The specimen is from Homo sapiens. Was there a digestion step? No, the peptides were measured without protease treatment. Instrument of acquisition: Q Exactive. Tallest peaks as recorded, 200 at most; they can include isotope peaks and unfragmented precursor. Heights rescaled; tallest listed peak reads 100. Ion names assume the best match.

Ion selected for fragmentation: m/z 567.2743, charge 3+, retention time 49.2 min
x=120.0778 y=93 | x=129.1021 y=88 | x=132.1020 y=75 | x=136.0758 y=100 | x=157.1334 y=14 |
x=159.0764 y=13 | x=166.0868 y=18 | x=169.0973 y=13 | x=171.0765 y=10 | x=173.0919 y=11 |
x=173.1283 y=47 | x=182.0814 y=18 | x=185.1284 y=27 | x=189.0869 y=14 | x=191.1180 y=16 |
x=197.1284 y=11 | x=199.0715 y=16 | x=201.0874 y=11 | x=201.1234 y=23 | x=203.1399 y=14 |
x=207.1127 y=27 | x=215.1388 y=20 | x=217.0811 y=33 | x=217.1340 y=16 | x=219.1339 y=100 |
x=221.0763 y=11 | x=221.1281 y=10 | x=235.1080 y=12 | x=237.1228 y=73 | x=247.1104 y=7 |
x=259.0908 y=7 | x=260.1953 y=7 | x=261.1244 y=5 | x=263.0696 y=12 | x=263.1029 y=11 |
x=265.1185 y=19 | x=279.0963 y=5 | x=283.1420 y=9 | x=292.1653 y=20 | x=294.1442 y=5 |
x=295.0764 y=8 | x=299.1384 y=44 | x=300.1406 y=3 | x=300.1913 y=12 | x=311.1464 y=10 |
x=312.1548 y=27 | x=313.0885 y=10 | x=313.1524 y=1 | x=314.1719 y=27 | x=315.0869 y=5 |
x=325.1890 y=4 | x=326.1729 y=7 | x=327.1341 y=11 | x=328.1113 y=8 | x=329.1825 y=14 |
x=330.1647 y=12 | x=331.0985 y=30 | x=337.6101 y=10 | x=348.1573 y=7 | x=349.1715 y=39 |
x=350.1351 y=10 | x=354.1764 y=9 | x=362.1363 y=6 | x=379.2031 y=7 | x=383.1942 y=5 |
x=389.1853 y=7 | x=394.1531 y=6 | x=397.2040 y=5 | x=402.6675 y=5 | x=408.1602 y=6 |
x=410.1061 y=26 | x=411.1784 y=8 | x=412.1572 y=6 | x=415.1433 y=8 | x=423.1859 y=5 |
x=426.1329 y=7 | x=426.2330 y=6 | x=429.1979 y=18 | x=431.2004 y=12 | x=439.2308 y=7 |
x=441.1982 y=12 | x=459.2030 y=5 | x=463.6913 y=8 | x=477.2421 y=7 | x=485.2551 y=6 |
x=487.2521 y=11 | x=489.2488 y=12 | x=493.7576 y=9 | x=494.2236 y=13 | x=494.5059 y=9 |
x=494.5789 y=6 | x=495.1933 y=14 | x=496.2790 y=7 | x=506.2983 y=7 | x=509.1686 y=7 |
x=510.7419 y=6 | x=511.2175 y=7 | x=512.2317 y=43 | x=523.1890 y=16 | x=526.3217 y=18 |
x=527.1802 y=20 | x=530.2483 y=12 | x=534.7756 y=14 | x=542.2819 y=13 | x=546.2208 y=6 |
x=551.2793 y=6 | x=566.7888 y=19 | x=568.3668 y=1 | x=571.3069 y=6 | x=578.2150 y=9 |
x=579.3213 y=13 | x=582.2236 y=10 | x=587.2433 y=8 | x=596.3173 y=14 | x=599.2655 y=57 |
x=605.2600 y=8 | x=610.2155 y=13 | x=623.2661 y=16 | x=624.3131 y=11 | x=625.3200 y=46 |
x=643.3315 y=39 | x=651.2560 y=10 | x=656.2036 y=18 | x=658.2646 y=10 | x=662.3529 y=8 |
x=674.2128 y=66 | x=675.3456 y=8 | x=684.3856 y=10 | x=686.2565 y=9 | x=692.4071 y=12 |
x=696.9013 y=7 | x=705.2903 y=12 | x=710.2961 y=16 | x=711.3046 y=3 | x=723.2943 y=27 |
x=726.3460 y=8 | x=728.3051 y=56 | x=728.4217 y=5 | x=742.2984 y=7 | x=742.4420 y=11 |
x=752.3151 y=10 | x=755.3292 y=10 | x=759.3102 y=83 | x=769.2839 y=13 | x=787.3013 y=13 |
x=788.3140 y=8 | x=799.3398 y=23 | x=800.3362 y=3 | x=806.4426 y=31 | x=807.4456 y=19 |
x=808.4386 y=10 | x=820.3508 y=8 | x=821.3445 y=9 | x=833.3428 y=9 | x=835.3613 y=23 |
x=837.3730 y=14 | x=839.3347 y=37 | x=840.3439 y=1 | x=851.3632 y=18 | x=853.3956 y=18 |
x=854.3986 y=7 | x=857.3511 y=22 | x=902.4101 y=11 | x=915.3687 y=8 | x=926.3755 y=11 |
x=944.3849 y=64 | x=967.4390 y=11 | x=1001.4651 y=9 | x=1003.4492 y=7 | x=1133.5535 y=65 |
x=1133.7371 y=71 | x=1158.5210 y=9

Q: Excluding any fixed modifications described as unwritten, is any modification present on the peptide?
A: No reportable modification.

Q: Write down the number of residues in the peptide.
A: 15 amino acid residues.

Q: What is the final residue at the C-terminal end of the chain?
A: Residue: serine (S).

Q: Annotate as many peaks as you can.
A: y2 at 221.0763, y3 at 349.1715, y4 at 512.2317, y5 at 599.2655, y6 at 728.3051, y7 at 857.3511, y8 at 944.3849, y10 at 1158.5210, b2 at 185.1284, b3 at 314.1719, b5 at 542.2819, b6 at 643.3315, y3-H2O++ at 166.0868, y4-H2O at 494.2236, y6-H2O at 710.2961, y7-H2O at 839.3347, y8-H2O at 926.3755, y8-H2O++ at 463.6913, b6-H2O at 625.3200, a2 at 157.1334, internal-LDT-H2O at 312.1548, internal-LDT at 330.1647, internal-AELD at 429.1979, immonium Y at 136.0758, y6-H2O isotope at 711.3046, y7-H2O isotope at 840.3439

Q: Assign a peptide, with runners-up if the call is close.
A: IAELDTLSEESYKDS - 99%